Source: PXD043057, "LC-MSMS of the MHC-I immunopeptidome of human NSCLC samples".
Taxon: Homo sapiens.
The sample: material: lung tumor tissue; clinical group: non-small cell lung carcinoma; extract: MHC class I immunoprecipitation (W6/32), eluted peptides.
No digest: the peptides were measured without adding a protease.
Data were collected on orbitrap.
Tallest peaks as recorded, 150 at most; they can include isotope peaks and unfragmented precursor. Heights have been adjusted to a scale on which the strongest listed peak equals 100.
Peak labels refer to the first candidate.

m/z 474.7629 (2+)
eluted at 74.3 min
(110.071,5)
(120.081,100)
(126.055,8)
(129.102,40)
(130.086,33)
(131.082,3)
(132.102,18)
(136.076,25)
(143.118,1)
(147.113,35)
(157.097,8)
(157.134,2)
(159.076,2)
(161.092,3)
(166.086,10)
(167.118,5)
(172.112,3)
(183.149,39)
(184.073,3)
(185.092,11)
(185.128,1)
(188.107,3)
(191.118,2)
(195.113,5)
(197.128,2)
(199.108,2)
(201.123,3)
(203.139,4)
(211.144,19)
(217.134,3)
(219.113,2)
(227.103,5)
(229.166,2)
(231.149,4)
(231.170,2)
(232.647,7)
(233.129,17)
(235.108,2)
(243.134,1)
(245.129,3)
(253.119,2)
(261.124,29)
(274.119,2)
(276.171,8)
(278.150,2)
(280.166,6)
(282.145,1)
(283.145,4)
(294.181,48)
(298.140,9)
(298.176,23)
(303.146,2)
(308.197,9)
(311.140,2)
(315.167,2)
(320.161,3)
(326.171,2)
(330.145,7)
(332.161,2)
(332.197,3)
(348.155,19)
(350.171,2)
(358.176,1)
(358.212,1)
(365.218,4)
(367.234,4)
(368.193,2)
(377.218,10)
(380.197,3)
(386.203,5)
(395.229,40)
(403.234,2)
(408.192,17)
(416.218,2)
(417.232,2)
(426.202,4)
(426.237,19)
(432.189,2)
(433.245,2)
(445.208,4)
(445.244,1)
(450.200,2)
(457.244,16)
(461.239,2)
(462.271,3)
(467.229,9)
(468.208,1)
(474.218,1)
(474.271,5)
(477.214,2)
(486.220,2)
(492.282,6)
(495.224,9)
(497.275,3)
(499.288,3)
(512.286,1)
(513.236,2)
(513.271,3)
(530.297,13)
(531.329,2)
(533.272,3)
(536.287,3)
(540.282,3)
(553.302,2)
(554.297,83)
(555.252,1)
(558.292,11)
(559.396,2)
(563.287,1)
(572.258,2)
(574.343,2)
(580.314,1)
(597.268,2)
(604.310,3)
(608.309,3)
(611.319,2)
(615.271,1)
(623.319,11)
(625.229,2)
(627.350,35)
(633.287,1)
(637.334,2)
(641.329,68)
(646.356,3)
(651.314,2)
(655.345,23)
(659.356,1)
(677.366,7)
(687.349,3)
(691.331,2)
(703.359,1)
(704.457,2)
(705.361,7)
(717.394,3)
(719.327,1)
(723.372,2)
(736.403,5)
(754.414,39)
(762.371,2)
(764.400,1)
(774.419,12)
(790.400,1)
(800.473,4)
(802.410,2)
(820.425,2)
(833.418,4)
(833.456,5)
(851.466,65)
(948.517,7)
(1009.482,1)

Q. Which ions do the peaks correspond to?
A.
m/z 147.11: y1+ +K
m/z 294.18: y2+ +F
m/z 457.24: y3+ +Y
m/z 554.30: y4+ +P
m/z 641.33: y5+ +S
m/z 754.41: y6+ +L
m/z 851.47: y7+ +P
m/z 426.24: y7++
m/z 195.11: b2+ +PP
m/z 308.20: b3+ +L
m/z 395.23: b4+ +S
m/z 492.28: b5+ +P
m/z 655.35: b6+ +Y
m/z 802.41: b7+ +F
m/z 129.10: y1-H2O+
m/z 130.09: y1-NH3+
m/z 276.17: y2-H2O+
m/z 536.29: y4-H2O+
m/z 623.32: y5-H2O+
m/z 736.40: y6-H2O+
m/z 833.46: y7-H2O+
m/z 417.23: y7-H2O++
m/z 377.22: b4-H2O+
m/z 637.33: b6-H2O+
m/z 167.12: a2+
m/z 367.23: a4+
m/z 627.35: a6+
m/z 774.42: a7+
m/z 948.52: precursor+
m/z 157.10: int. SP-CO
m/z 183.15: int. PL-CO
m/z 185.09: int. SP
m/z 201.12: int. LS
m/z 211.14: int. PL
m/z 233.13: int. PY-CO
m/z 261.12: int. PY
m/z 280.17: int. PLS-H2O
m/z 283.15: int. YF-CO
m/z 298.18: int. PLS
m/z 311.14: int. YF
m/z 330.15: int. SPY-H2O
m/z 348.16: int. SPY
m/z 408.19: int. PYF
m/z 461.24: int. LSPY
m/z 495.22: int. SPYF
m/z 558.29: int. PLSPY
m/z 705.36: int. PLSPYF
m/z 120.08: imm. F
m/z 136.08: imm. Y

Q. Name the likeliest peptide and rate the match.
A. PPLSPYFK
Confidence: firm, 99%
Not ruled out: -

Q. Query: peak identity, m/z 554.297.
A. Assignment for m/z 554.297: y4+, i.e. the last 4 residues (PYFK), charge 1+.

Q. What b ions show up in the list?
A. b2, b3, b4, b5, b6 and b7.

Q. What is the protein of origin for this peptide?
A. NADH dehydrogenase [ubiquinone] 1 alpha subcomplex subunit 3 (NDUFA3, O95167), residues 33 to 40.

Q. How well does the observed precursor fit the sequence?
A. Taking 474.7631 as the calculated m/z, the error equals -0.4 ppm.